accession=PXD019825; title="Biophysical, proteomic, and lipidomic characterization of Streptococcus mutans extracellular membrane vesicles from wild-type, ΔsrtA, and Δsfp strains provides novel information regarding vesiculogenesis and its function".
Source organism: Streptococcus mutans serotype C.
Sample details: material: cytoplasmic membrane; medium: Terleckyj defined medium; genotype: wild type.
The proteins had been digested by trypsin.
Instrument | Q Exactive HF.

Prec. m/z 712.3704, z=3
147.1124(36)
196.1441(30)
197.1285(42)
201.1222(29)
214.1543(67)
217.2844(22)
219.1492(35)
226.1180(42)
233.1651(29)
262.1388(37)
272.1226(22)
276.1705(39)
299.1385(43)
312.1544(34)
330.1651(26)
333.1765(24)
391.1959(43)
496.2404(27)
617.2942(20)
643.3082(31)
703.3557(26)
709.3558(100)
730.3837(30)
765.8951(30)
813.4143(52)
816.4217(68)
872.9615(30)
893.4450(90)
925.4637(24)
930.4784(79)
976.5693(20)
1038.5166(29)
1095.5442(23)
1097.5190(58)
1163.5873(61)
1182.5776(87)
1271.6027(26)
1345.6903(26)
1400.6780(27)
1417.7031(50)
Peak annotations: y1 +K at 147.1124, y2 +D at 262.1388, y12 at 1417.7031, y12(2+) at 709.3558, y13(2+) +L at 765.8951, y14(2+) +T at 816.4217, y15(2+) +I at 872.9615, y16(2+) +D at 930.4784, b2 +FK at 276.1705, b3 +D at 391.1959, y12-NH3 at 1400.6780, DIT-H2O internal at 312.1544, DIT internal at 330.1651
Putative IDs:
1) FKDITLPIRPQEFSNSDK [strong]
Formula: C96H151N25O30 | Theoretical neutral mass: 2134.1059 Da | Bond coverage: 7 of 17 | From protein: Phosphoribosylformylglycinamidine synthase (IGS65_007835, A0AAX1K1G7) | Protein positions: 147-164 | Protein's organism: Streptococcus mutans